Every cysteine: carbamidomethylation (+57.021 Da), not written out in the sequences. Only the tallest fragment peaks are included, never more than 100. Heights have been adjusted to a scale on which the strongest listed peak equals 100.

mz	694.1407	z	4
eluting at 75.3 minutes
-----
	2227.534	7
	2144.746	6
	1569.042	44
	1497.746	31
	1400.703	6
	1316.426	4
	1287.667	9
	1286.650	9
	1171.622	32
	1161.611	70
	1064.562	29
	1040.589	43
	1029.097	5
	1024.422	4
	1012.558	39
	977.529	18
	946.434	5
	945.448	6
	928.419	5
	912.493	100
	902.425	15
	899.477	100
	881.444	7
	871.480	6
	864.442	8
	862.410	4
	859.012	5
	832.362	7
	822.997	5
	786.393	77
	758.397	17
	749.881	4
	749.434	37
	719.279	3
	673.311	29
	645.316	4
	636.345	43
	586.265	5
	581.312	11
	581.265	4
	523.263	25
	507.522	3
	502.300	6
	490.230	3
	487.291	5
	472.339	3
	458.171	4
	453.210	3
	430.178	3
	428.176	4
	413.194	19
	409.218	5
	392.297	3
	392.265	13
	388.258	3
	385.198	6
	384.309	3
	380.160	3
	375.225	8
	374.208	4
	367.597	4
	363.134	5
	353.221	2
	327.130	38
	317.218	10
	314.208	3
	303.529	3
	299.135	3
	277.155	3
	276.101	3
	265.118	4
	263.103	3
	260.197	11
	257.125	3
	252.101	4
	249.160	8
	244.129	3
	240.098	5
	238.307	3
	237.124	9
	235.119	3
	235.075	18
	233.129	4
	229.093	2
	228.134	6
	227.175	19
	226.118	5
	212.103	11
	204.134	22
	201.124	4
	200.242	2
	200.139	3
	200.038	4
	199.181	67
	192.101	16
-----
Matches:
- IISM[Oxidation]QQGGNLAAVYKRLIEGINAIGK - 0.90
PTMs: oxidation on M4
Calculated monoisotopic mass: 2772.5320 Da
Error: +0.6 ppm
Matched intensity: 12%
Bonds covered: 9 of 25
Precursor neutral mass: 2772.534 Da
Order not shown by the fragments: M4-Q6, G7-N9, L10-A11, A12-I21, G25-K26
Annotated peaks: 204.134: y2+ | 317.218: y3+ | 388.258: y4+ | 502.300: y5+ | 822.997: y15++ | 1029.097: y20++ | 227.175: b2+ | 314.208: b3+ | 945.448: b9+ | 881.444: b9-CH4SO+ | 928.419: b9-NH3+ | 199.181: a2+
Probably co-isolated: GAFHPYILIYTPNDMKYILNYAR (4+), giving 409.218: y3+ | 413.194: b4+ | 523.263: y4+ | 636.345: y5+ | 673.311: b6+ | 749.434: y6+ | 786.393: b7+ | 899.477: b8+ | 912.493: y7+ | 1012.558: b9+ | 1040.589: y8+ | 1286.650: y10+ | 1400.703: y11+ | 1497.746: y12+

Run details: The specimen is from Schistosoma mansoni. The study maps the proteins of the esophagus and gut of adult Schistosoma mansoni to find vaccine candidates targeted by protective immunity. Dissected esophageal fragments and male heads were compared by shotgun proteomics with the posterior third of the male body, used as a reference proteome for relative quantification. Conditions of this sample: material: esophageal fragment; time: adult, 45 days after mouse infection. Cleavage enzyme: trypsin.